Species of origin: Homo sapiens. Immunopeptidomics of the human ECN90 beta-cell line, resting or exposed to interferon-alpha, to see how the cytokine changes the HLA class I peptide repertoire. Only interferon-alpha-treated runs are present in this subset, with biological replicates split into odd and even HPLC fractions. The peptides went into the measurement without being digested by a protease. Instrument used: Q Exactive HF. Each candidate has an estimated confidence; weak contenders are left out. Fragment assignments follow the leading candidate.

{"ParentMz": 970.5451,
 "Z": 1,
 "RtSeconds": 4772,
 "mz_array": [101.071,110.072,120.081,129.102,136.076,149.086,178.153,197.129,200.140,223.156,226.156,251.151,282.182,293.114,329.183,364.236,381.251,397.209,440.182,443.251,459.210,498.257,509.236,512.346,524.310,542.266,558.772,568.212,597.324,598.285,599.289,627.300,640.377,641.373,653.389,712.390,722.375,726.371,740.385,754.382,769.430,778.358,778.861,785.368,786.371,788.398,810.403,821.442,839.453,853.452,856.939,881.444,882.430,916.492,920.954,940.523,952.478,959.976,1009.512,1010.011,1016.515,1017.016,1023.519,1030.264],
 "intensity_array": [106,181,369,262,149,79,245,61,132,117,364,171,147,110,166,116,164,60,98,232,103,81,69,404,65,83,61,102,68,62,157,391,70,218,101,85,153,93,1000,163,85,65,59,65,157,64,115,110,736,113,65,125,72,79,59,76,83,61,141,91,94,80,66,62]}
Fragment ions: 512.346 [y5] | 459.210 [b4] | 627.300 [b6] | 740.385 [b7] | 839.453 [b8] | 722.375 [b7-H2O] | 821.442 [b8-H2O] | 712.390 [a7] | 282.182 [internal PAI] | 381.251 [internal PAIV] | 397.209 [internal DPAI]
Best hit: LETDPAIVI (prob. 98%)
Elemental formula: C44H75N9O15
Share of listed intensity explained: 35%
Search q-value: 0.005
Protein: Phosphopantothenate--cysteine ligase (PPCS, Q9HAB8)
Organism: Homo sapiens
Neutral mass: 969.538 Da
Order not fixed by the main ion series: L1-D4, P5-A6